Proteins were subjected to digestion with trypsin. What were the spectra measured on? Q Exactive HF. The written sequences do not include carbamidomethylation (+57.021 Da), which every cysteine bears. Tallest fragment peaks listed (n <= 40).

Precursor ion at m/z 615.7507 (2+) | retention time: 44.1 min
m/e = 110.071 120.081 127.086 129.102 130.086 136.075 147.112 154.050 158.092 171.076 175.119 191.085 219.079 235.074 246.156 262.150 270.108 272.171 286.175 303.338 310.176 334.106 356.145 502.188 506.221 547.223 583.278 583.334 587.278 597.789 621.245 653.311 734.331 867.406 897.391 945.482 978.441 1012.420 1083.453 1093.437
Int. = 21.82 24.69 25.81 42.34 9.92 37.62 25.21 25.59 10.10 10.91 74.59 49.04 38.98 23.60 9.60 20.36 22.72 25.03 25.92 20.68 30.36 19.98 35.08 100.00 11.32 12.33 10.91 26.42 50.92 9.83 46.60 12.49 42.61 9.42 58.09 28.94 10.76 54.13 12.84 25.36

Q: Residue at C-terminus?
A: The residue is arginine (R).

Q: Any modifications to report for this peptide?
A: Affirmative: oxidation on M1.

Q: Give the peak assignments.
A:
imm(Y) 136.075
y1-NH3 158.092
y1 175.119
a2 191.085
b2 219.079
y2 262.150
b3-CH4SO 270.108
b3 334.106
y4 506.221
y5 621.245
y6 734.331
y7 897.391
y8 1012.420
y9 1083.453

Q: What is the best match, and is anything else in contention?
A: M(+15.99)ADYLDDESR
Certainty: 99%
Not ruled out: none close

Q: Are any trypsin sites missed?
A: None.